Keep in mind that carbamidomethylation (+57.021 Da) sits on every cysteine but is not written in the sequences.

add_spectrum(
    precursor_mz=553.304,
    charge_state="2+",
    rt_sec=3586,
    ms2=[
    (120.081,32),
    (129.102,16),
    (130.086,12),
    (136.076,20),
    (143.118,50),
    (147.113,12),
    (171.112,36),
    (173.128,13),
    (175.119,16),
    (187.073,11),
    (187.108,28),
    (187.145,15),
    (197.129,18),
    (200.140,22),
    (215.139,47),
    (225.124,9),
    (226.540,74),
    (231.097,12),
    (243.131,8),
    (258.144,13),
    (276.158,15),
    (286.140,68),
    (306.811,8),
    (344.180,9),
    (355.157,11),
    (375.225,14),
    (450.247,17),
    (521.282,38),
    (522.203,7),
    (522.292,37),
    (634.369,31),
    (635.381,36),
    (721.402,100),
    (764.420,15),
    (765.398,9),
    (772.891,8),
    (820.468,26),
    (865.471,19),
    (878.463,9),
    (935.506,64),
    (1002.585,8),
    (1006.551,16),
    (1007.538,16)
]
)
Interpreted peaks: {"120.081": "immonium F", "143.118": "a2", "171.112": "b2", "175.119": "y1", "187.073": "int AD", "187.108": "int VS", "258.144": "a3", "286.140": "b3", "450.247": "y4", "521.282": "y5", "634.369": "y6", "721.402": "y7", "820.468": "y8", "935.506": "y9"}
Likeliest peptide: VADVSLAAFGR
Match probability: 99%
Elemental formula: C49H80N14O15
Calculated monoisotopic mass: 1104.5928 Da
Bond coverage: 7 of 10
Source protein: Adenosylhomocysteinase (FOMPIDRAFT_1024815, S8F8I7)
Location: 5-15
Neutral mass: 1104.593 Da
Probably co-isolated: ELTEIFVEK/2 at m/z 554.30, with y1 147.113, y2 276.158, b3 344.180, y3 375.225, y4 522.292, y5 635.381, y6 764.420, y7 865.471

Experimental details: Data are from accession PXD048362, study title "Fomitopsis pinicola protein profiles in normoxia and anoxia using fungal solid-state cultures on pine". The biological material was derived from Fomitopsis pinicola. Protease used: trypsin. Measurements were performed with Orbitrap Exploris 480 as the instrument.